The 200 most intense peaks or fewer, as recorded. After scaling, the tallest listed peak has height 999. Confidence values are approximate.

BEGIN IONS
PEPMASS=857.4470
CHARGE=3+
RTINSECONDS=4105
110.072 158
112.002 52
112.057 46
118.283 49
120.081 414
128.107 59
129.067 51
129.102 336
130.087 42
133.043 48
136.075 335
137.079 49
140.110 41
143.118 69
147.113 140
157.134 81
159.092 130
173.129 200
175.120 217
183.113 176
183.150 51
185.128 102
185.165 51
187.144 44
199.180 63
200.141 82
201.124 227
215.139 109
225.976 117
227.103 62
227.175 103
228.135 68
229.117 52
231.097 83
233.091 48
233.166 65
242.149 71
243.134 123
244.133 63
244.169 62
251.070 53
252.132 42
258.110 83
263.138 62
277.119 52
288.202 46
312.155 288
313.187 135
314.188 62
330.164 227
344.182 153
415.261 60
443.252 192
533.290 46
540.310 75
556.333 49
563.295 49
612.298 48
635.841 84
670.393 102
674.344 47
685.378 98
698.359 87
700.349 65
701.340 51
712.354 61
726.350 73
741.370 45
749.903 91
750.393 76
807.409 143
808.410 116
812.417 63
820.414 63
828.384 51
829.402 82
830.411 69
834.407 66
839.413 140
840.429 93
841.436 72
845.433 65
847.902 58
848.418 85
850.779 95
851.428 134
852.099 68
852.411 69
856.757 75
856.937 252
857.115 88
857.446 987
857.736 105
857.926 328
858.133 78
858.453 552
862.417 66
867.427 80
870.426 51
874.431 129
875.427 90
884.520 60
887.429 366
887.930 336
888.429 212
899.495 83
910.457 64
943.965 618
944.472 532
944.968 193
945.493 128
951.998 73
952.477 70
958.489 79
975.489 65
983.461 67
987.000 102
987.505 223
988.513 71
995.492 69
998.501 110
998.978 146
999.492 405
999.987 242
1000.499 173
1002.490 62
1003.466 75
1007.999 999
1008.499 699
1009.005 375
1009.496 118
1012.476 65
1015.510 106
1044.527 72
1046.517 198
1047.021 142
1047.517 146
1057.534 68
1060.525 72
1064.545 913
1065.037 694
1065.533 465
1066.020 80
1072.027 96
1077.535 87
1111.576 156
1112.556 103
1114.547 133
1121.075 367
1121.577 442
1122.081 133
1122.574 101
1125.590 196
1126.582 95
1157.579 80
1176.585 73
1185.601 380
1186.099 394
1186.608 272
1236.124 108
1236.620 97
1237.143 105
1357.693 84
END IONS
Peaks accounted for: Imm-C(cam) = 133.043, a2 = 173.129, y1 = 175.120, b2-18 = 183.113, internal TL-28 = 187.144, internal LL-28 = 199.180, b2 = 201.124, internal TL = 215.139, internal PE = 227.103, internal LL = 227.175, internal EV = 229.117, internal TE = 231.097, internal LQ = 242.149, internal EL = 243.134, b3-18 = 312.155, b3 = 330.164, internal TEL = 344.182, b4 = 443.252, b5 = 556.333, y11^2 = 635.841, y6 = 670.393, y12^2 = 685.378, y13-17^2 = 741.370, y13^2 = 749.903, y14^2 = 807.409, p-18^3 = 851.428, p^3 = 857.446, y8 = 884.520, y15^2 = 887.429, y15^2 13C = 887.930, y15^2 13C2 = 888.429, y16^2 = 943.965, y16^2 13C = 944.472, y16^2 13C2 = 944.968, y17-18^2 = 998.978, b17^2 = 999.492, b17^2 13C = 999.987, y17^2 = 1007.999, y17^2 13C = 1008.499, y17^2 13C2 = 1009.005, y18^2 = 1064.545, y18^2 13C = 1065.037, y18^2 13C2 = 1065.533, b19-18^2 = 1111.576, y19-17^2 = 1112.556, y19^2 = 1121.075, y19^2 13C = 1121.577, y19^2 13C2 = 1122.081, y19^2 13C3 = 1122.574, y20-18^2 = 1176.585, y20^2 = 1185.601, y20^2 13C = 1186.099, y20^2 13C2 = 1186.608, y21^2 = 1236.124, y21^2 13C = 1236.620
Best candidate: VTELLQLC[Carbamidomethyl]DEVRDDTLPELGVR
Confidence: 99%
Mods: carbamidomethylation on C8
Formula: C109H184N30O39S
Calculated monoisotopic mass: 2569.3058 Da
Mass error: +5.2 ppm

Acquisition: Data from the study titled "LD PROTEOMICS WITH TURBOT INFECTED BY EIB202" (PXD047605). organism=Scophthalmus maximus. Experimental condition: material: liver lipid droplets; time: 48 hours post-injection; treatment: PBS injection (control). The proteins were cleaved with trypsin. MS2 spectra: HCD, acquired on Q Exactive HF.